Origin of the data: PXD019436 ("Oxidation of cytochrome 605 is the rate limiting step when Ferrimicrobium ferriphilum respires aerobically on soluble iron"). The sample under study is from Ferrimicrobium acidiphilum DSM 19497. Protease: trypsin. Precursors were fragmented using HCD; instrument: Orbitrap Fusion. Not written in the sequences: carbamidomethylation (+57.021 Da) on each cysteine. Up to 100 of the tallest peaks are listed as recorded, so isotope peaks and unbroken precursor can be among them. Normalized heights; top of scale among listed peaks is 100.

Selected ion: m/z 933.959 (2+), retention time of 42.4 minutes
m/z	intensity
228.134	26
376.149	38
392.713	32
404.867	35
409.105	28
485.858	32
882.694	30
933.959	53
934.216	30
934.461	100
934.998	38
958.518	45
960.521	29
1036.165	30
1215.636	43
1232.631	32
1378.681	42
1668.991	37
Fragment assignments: 376.149 -> b3 | 933.959 -> precursor 2+ | 934.461 -> precursor 2+ isotope | 958.518 -> y8 | 1215.636 -> y10 | 1378.681 -> y11
Peptide call: PDYLYEQGILEELER
How sure: fairly confident, 90%
Modified residues: none; Molecular formula: C84H127N19O29; Calculated monoisotopic mass: 1865.9047 Da; Intensity explained: 46%; Bond coverage: 4 of 14; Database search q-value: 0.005; Protein: tRNA threonylcarbamoyladenosine biosynthesis protein TsaE (tsaE, A0A0D8FX79); Location: 85-99; Organism: Ferrimicrobium acidiphilum; Stretches of unproven order: P1-Y3, E6-Q7, G8-R15